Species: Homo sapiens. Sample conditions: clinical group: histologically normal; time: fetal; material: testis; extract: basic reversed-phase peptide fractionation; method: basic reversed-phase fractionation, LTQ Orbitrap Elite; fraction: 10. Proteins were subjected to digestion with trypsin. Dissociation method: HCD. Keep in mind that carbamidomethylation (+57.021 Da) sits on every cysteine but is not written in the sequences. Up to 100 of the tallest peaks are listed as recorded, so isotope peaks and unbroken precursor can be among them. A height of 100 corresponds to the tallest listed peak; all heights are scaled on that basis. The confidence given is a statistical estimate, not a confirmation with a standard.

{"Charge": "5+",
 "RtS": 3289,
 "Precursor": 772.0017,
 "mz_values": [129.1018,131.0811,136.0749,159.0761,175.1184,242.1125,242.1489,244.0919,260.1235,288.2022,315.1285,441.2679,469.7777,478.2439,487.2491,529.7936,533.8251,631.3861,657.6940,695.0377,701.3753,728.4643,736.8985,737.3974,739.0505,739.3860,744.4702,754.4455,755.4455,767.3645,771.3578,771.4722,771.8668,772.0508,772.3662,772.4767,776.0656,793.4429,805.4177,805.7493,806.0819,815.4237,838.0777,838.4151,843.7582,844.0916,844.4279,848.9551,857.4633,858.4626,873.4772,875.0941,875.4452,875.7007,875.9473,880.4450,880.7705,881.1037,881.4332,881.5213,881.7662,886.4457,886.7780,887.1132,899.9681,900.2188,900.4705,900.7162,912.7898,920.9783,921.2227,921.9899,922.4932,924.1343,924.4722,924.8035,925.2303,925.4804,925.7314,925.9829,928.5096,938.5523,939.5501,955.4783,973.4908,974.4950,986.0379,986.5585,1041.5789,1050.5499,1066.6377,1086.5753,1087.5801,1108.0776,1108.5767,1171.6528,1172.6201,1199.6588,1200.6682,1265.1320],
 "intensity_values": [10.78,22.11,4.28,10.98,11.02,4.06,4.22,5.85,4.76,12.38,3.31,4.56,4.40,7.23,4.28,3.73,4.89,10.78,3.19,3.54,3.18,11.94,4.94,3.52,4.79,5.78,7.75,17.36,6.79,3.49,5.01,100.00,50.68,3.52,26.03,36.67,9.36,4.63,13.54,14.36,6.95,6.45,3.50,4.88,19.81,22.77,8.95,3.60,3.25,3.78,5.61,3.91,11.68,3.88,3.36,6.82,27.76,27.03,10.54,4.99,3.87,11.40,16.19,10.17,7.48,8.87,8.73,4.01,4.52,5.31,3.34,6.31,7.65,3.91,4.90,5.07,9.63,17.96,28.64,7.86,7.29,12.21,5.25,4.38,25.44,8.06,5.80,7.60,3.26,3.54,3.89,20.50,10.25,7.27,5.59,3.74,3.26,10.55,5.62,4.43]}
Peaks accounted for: 973.4908 (b9), 844.0916 (y22+++ 13C), 131.0811 (a2), 1086.5753 (b10), 843.7582 (y22+++), 886.7780 (y23+++ 13C), 805.7493 (y21+++ 13C), 805.4177 (y21+++), 938.5523 (y9), 886.4457 (y23+++), 175.1184 (y1), 159.0761 (b2), 631.3861 (y6), 1199.6588 (b11), 1087.5801 (b10 13C), 887.1132 (y23+++ 13C2), 844.4279 (y22+++ 13C2), 974.4950 (b9 13C), 744.4702 (y7), 922.4932 (y16++ 13C), 1108.0776 (y19++), 478.2439 (b9-H2O++), 806.0819 (y21+++ 13C2), 921.9899 (y16++), 244.0919 (internal QD), 986.0379 (y17++), 739.3860 (y19+++ 13C), 1200.6682 (b11 13C), 1108.5767 (y19++ 13C), 939.5501 (y9 13C), 924.8035 (y24+++ 13C2), 881.5213 (y8), 736.8985 (y13++), 924.4722 (y24+++ 13C), 533.8251 (y10++), 739.0505 (y19+++), 260.1235 (b3), 793.4429 (y14++), 441.2679 (y8++), 1265.1320 (y22++), 469.7777 (y9++), 955.4783 (b9-H2O), 136.0749 (Imm-Y), 487.2491 (b9++), 242.1489 (internal LQ), 242.1125 (b3-H2O), 924.1343 (y24+++), 1066.6377 (y10), 858.4626 (b8), 848.9551 (y15-NH3++), 1050.5499 (y18++), 737.3974 (y13++ 13C), 315.1285 (internal QDA), 857.4633 (y15++), 657.6940 (y17+++)
Top candidate: SATVTRLEDLLQDAQDEKEQLNEYKGHLSGLAKR
Certainty: very high
PTMs: none | Molecular formula: C164H271N49O58 | Precursor mass error: -1.1 ppm | Organism: Homo sapiens | Measured neutral mass: 3854.972 Da | Order not fixed by the main ion series: S1-A2, V4-E8, A14-Q15, N22-Y24, S29-K33